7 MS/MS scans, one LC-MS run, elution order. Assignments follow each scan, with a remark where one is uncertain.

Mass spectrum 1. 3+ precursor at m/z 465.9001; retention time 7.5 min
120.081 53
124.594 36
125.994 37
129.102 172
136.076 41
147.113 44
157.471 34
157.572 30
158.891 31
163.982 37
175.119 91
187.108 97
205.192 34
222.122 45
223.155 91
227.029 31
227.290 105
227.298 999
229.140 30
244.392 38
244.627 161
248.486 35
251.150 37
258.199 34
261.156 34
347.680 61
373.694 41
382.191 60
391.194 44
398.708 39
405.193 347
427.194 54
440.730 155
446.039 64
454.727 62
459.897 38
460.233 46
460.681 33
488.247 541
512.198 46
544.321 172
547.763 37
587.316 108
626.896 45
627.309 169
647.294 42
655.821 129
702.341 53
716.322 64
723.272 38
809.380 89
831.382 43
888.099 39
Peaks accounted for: y1 +R 175.12, y3 +SE 391.19, y4 +P 488.25, y4^2 244.63, y5 +V 587.32, y6 +D 702.34, y7 +E 831.38, b2 +HI 251.15, b5^2 +QK(+58.01)E 347.68, b6 +D 809.38, b6^2 405.19, b7^2 +V 454.73, a2 223.16, precursor-H2O^3 459.90, precursor-H2O^3 13C 460.23
Best match: HIQK(+58.01)EDVPSER 75%

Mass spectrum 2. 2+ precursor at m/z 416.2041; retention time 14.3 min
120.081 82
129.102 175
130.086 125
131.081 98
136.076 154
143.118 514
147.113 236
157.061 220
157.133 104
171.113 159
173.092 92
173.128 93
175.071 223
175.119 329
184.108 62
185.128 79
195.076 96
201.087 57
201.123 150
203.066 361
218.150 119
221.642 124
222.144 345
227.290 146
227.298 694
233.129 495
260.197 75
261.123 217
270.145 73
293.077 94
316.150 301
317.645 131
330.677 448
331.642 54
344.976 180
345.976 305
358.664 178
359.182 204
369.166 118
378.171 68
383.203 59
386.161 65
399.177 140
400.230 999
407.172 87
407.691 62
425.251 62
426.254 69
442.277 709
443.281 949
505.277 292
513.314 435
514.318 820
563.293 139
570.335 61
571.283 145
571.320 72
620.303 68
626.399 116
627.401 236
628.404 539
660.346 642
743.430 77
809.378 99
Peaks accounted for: y1 +K 147.11, y2 +A 218.15, y4 +PW(+3.99) 505.28, y5 +D 620.30, y6^2 +P 359.18, y1-H2O 129.10, y1-NH3 130.09, y2-NH3 201.12, b2-NH3 195.08, a2 184.11, precursor-NH3^2 407.69
Best match: NPDPW(+3.99)AK 40%

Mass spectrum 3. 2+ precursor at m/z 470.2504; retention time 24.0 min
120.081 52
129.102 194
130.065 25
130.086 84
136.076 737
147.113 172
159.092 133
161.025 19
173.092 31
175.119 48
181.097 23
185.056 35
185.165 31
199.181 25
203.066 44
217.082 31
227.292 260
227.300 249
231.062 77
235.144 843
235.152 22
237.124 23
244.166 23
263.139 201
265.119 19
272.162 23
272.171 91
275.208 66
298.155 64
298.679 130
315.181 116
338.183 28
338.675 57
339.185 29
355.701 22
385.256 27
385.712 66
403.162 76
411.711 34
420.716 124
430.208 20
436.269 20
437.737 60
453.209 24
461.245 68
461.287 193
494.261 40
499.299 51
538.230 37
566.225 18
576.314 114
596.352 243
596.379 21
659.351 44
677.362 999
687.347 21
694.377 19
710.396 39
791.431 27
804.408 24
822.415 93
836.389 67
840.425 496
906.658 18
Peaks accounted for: y1 +K 147.11, y2 +K 275.21, y3 +W 461.29, y4 +D 576.31, y5 +T 677.36, y5^2 339.19, y6 +Y 840.43, y6^2 420.72, b2 +VY 263.14, y1-H2O 129.10, y1-NH3 130.09, y5-H2O 659.35, y6-H2O 822.42, y6-H2O^2 411.71, a2 235.14, precursor-H2O^2 461.25, internal-TD 217.08, internal-YT-CO 237.12, internal-YT 265.12, internal-WK 315.18, internal-TDW 403.16, internal-DWK 430.21, internal-YTDW 566.23, immonium Y 136.08, immonium W 159.09
Best match: VYTDWKK 99%
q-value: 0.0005
Specificity: one end was not made by the enzyme

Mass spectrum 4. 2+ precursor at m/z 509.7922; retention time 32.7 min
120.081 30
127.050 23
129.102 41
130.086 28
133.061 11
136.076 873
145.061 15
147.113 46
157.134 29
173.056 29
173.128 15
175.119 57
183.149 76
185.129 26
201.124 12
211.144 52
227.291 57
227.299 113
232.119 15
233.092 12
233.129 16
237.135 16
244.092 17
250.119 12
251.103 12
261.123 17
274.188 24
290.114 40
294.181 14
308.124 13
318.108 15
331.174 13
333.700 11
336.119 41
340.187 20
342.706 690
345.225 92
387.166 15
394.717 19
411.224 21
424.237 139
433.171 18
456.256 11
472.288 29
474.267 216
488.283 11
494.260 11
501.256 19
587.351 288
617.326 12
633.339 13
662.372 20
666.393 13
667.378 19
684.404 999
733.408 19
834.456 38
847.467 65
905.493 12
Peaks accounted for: y1 +K 147.11, y6 662.37, y7 +A 733.41, y8 +T 834.46, y9 +A 905.49, b2 +LA 185.13, y1-H2O 129.10, y1-NH3 130.09, a2 157.13
Best match: LATALSLSN(+0.98)K 75%

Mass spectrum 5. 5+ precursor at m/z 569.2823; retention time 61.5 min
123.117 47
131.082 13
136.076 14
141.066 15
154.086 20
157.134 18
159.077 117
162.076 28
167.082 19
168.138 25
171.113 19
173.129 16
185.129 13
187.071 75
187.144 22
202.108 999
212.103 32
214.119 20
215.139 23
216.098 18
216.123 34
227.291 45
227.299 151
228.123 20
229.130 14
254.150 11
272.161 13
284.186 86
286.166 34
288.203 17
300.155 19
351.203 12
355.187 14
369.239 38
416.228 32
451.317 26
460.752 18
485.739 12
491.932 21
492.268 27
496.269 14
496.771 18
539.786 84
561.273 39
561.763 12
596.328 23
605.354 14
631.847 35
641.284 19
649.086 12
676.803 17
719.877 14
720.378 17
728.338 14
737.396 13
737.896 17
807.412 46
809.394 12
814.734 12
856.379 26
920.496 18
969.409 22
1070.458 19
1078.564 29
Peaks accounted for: y4 492.27, y5 +L 605.35, y6 +D 720.38, y7 +S 807.41, y8 +L 920.50, y8^2 460.75, y9^2 +A 496.27, y10 +S 1078.56, y10^2 539.79, y11^2 +L 596.33, y12^2 +A 631.85, y14^2 +PN 737.40, y14^3 491.93, y23^3 814.73, b2 +DA 187.07, b3 +L 300.16, a2 159.08, a3 272.16, y14^2 13C 737.90
Best match: DALTNAVAHVDDM(+15.99)PNALSALSDLHAHK 95%
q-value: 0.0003
Specificity: one end was not made by the enzyme

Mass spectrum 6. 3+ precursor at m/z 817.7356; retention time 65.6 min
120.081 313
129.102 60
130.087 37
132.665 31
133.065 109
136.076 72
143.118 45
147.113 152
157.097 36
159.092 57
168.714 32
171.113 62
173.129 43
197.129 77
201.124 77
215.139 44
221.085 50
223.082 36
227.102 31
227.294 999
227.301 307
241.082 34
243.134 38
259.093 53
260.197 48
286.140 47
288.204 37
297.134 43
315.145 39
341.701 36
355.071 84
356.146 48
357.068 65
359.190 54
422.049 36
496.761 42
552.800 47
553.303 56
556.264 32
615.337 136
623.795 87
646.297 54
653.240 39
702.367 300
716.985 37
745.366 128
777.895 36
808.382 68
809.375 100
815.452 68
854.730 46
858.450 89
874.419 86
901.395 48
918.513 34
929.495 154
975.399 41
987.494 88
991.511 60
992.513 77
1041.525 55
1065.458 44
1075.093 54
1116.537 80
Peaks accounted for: y1 +K 147.11, y2 +L 260.20, y5 +PEE 615.34, y6 +S 702.37, y7 +I 815.45, y8 +N 929.50, b5 646.30, b6 +V 745.37, b7 +L 858.45, b8 +E 987.49, b9 +E 1116.54, b14^2 874.42, y1-H2O 129.10, y1-NH3 130.09, internal-PEE 356.15, immonium F 120.08
Best match: DRQM(+15.99)VVLEEEFQNISPEELK as its M+2 isotope 99%
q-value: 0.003

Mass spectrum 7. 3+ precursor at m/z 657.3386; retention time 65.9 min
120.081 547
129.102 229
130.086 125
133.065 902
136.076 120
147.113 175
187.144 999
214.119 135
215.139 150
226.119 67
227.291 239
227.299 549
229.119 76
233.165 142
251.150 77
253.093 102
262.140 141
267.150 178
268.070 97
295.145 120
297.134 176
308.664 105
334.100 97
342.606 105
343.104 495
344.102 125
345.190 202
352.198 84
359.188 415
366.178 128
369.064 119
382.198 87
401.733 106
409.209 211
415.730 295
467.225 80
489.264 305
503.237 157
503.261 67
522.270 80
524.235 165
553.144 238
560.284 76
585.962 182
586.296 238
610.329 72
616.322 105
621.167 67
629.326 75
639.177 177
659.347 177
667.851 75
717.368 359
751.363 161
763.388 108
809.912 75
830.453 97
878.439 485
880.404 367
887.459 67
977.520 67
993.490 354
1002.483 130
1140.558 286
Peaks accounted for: y1 +K 147.11, y2 +N(+0.98) 262.14, y3 +F 409.21, y4 +D 524.24, y6 +NI 751.36, y7 +E 880.40, y8 +I 993.49, y9 +F 1140.56, y13^2 809.91, y14^2 +H 878.44, y14^3 585.96, b2 +TI 215.14, b3 +H 352.20, b4 +D 467.23, b6 +LH 717.37, b6^2 359.19, b7 +L 830.45, b7^2 415.73, b8 +F 977.52, b8^2 489.26, b10^2 +IE 610.33, y1-H2O 129.10, y1-NH3 130.09, a2 187.14, internal-DL 229.12, internal-IH 251.15, internal-HD 253.09, internal-IHD 366.18, internal-HDLH 503.24, immonium F 120.08, y14^3 13C 586.30
Best match: TIHDLHLFIENIDFN(+0.98)K 99%

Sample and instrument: Species of origin: Homo sapiens. Enzyme used for proteolysis: trypsin. Which instrument and fragmentation? Orbitrap Exploris 480 and HCD.